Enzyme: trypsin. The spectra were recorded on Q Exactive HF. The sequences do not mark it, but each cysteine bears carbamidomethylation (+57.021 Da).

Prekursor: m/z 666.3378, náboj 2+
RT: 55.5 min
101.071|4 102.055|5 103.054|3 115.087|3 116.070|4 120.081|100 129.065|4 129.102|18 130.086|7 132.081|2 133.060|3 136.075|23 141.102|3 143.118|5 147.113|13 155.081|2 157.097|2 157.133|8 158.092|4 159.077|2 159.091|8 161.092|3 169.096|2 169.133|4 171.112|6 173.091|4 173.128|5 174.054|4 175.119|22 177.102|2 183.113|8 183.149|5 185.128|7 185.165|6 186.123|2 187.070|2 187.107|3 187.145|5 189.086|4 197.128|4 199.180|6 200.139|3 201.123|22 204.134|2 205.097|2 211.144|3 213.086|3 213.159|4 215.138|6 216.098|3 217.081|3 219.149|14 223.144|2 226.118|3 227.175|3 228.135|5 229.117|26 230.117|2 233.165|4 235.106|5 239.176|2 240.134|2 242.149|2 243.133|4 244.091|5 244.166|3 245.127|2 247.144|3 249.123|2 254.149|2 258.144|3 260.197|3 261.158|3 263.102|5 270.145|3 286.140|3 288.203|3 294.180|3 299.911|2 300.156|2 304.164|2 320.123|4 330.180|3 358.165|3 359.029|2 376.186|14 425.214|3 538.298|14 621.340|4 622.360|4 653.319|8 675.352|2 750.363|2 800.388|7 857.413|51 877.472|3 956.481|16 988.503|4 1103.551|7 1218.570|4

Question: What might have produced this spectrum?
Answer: LDFVGFDIYSR (almost certain, 99%)

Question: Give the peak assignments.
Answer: imm F (120.081), y7 (857.413), b2 (229.117), imm Y (136.075), a2 (201.123), y1 (175.119), internal VG-CO (129.102), y8 (956.481), b3 (376.186), internal FV-CO (219.149), y4 (538.298), y5 (653.319), y9 (1103.551), y6 (800.388), internal DF-CO (235.106), internal DF (263.102), y10 (1218.570), internal GFD (320.123), y1-NH3 (158.092), y3 (425.214), internal FV (247.144), y2-NH3 (245.127), internal GF-CO (177.102), internal FVG (304.164), internal VG (157.097), internal GF (205.097)

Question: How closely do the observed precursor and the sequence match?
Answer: Expected m/z 666.3352; deviation +4.0 ppm.

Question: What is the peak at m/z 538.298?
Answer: mz=538.298; ion=y4; description=the last 4 residues (IYSR), charge 1+

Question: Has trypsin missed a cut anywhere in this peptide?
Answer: It has none.

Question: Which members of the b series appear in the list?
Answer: b2 and b3.